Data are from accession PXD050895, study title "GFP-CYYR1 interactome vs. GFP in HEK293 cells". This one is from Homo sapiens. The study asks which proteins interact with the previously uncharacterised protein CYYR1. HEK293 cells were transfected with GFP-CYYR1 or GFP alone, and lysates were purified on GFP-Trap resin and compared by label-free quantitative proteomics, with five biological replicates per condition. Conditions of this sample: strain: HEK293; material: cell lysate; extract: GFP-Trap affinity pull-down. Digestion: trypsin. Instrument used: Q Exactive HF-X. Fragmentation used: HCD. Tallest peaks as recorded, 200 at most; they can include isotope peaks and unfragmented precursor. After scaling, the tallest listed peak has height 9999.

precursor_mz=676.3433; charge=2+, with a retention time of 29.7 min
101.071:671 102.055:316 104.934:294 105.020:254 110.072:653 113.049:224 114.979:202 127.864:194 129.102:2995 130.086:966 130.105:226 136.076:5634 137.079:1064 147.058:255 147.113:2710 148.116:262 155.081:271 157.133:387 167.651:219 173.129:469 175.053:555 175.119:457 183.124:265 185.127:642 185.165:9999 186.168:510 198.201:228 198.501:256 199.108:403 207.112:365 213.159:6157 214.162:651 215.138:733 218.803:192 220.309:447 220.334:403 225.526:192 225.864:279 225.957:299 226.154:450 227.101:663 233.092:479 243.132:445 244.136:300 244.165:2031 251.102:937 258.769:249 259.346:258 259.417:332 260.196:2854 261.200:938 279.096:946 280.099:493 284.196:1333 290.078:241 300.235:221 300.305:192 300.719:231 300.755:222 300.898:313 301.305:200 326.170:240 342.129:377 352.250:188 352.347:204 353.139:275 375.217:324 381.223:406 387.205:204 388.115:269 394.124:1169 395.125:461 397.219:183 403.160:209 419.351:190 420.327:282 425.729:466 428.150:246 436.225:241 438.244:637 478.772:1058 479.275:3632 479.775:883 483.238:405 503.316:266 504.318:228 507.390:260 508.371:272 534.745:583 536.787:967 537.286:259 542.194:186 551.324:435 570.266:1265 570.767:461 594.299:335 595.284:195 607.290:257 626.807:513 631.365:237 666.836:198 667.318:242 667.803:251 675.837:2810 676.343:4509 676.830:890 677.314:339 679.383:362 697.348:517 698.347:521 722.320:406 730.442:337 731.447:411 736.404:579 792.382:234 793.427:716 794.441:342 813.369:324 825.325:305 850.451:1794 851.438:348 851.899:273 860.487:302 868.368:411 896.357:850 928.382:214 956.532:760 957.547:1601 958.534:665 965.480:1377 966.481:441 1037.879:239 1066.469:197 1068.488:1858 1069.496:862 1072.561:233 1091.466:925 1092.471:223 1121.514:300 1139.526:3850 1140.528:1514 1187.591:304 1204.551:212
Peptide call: VIACDGGGGALGHPK
ID confidence: 99%
Not ruled out: none in contention
PTMs: none
Mass error: +0.5 ppm
Backbone bonds with an ion: 13 of 14
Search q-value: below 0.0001
Protein match: NADH dehydrogenase [ubiquinone] iron-sulfur protein 6, mitochondrial (NDUFS6, O75380)
Peaks accounted for: imm. H at 110.07, y1-H2O at 129.10, y1-NH3 at 130.09, y1-H2O 13C at 130.11, internal-AC-CO at 147.06, y1 at 147.11, y1 13C at 148.12, internal-IA-CO at 157.13, internal-AC at 175.05, internal-IA at 185.13, a2 at 185.17, a2 13C at 186.17, b2 at 213.16, b2 13C at 214.16, y2-H2O at 226.15, y2 at 244.17, b3 at 284.20, internal-ACD at 290.08, y3 at 381.22, b4 at 387.21, y9(2+) at 397.22, y10(2+) at 425.73, y4 at 438.24, y11(2+) at 483.24, y12(2+) at 534.75, y5 at 551.32, y13(2+) at 570.27, y13(2+) 13C at 570.77, y14(2+) at 626.81, precursor(2+) at 676.34, y7 at 679.38, y8 at 736.40, y9 at 793.43, y10 at 850.45, y11 at 965.48, y11 13C at 966.48, y12 at 1068.49, y12 13C at 1069.50, y13-H2O at 1121.51, y13 at 1139.53, y13 13C at 1140.53